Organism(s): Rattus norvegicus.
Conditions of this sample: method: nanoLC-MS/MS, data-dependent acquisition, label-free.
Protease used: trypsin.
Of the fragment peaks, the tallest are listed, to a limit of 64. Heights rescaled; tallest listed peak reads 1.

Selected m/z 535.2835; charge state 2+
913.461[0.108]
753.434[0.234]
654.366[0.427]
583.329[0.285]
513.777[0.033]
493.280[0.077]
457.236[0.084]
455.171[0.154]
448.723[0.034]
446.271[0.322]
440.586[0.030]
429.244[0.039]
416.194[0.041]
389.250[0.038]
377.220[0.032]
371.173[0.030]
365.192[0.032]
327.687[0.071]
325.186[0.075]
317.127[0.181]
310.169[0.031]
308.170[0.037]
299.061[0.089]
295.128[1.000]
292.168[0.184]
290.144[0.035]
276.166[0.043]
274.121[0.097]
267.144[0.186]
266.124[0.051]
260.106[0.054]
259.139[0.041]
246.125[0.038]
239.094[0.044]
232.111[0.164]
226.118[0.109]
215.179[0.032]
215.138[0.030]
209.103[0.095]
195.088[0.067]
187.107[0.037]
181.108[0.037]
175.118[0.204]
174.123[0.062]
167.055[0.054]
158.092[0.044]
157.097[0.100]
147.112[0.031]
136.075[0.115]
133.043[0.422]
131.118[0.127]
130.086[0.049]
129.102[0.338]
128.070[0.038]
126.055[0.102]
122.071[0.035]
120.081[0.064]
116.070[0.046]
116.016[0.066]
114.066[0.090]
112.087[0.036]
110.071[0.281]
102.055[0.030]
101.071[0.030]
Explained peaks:
175.118 y1
276.166 y2
389.250 y3
446.271 y4
583.329 y5
292.168 y5++
654.366 y6
327.687 y6++
753.434 y7
377.220 y7++
913.461 y8
457.236 y8++
157.097 b1
317.127 b2
416.194 b3
158.092 y1-NH3
259.139 y2-NH3
429.244 y4-NH3
448.723 y8-NH3++
129.102 a1
181.108 int(AH-CO)
195.088 int(HG)
209.103 int(AH)
215.138 int(IT)
232.111 int(C(+57.02)V-CO)
260.106 int(C(+57.02)V)
266.124 int(AHG)
308.170 int(VAH)
365.192 int(VAHG)
110.071 immonium H
112.087 immonium R-NH3
133.043 immonium C(cam)
Potential peptides:
- (+43.01)-LC(+57.02)VAHGITR, probability 90%
Modifications: carbamylation on the N-terminus and carbamidomethylation on C2 | Elemental formula: C44H76N16O13S | Theoretical neutral mass: 1068.5498 Da | Precursor error: +2.4 ppm | Share of listed intensity explained: 58% | Cleavages seen: 8 of 8 | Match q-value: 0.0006 | Precursor neutral mass: 1068.552 Da | Stretches of unproven order: none